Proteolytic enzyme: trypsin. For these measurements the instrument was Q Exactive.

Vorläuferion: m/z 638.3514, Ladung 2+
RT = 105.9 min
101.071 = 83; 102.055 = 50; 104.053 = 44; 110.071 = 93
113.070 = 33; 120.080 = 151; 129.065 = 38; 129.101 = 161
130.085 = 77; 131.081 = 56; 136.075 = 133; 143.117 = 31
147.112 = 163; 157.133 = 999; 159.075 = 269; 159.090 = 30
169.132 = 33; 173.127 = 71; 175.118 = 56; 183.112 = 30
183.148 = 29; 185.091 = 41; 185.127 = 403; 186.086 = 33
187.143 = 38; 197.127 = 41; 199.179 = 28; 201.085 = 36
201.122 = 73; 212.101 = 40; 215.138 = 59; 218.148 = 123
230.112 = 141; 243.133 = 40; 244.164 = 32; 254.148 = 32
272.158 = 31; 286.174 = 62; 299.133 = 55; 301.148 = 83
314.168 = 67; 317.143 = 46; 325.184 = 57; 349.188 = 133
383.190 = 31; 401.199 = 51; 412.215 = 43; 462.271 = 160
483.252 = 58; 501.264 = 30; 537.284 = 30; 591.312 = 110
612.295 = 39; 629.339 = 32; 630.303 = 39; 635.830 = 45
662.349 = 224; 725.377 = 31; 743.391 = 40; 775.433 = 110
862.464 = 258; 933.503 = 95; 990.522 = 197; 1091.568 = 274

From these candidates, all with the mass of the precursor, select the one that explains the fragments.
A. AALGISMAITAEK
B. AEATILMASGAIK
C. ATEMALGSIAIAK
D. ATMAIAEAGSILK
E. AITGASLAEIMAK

The answer is E. Per candidate, the matched b and y ions number 1 for A, 2 for B, 2 for C, 1 for D and 14 for E.

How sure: near certain, 99%
Fragment ions: 147.112 = y1; 218.148 = y2; 349.188 = y3; 462.271 = y4; 591.312 = y5; 662.349 = y6; 775.433 = y7; 862.464 = y8; 933.503 = y9; 990.522 = y10; 1091.568 = y11; 185.127 = b2; 286.174 = b3; 501.264 = b6; 129.101 = y1-H2O; 130.085 = y1-NH3; 201.122 = y2-NH3; 537.284 = y11-H2O^2; 325.184 = b4-H2O; 483.252 = b6-H2O; 157.133 = a2; 629.339 = precursor-H2O^2; 101.071 = int. GA-CO; 129.065 = int. GA; 131.081 = int. TG-CO; 159.075 = int. TG; 187.143 = int. IT-CO; 197.127 = int. IT-H2O; 201.085 = int. AE; 212.101 = int. TGA-H2O; 215.138 = int. IT; 230.112 = int. TGA; 243.133 = int. EI; 254.148 = int. ITG-H2O; 272.158 = int. ITG; 314.168 = int. LAE; 317.143 = int. TGAS; 401.199 = int. SLAE; 102.055 = E immonium; 104.053 = M immonium